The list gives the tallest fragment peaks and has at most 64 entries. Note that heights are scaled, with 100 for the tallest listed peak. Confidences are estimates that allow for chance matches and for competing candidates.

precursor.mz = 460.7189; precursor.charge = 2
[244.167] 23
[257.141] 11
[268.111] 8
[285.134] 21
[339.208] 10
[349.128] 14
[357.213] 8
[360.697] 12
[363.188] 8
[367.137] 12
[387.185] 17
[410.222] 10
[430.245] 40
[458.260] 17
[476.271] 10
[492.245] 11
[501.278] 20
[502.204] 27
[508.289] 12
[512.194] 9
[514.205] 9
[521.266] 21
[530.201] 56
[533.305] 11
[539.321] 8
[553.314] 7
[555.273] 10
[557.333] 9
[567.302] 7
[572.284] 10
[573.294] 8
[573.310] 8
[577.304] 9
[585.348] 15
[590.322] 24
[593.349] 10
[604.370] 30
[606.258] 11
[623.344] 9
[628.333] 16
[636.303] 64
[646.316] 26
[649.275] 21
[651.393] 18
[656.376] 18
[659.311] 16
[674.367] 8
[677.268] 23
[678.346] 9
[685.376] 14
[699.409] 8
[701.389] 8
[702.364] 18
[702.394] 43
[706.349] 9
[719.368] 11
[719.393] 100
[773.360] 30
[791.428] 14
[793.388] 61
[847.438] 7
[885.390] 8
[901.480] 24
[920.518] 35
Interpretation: FHDNYPK
Conf.: high
Formula: C43H57N11O12 | Error: +4.8 ppm | Explained intensity: 20% | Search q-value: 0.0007 | Residues whose order the peaks leave open: P6-K7
Assigned peaks: y2 = 244.167; a2 = 257.141; b2 = 285.134; y6++ = 387.185; b4 = 514.205; y4 = 521.266; y5 = 636.303; a5 = 649.275; b5 = 677.268; y6 = 773.360

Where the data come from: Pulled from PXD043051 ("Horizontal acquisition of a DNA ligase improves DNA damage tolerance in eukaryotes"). The sample material stems from Adineta vaga. Recorded for this sample: material: whole animal soluble protein extract. Proteolysis: trypsin. Mass spectrometer used: timsTOF Pro.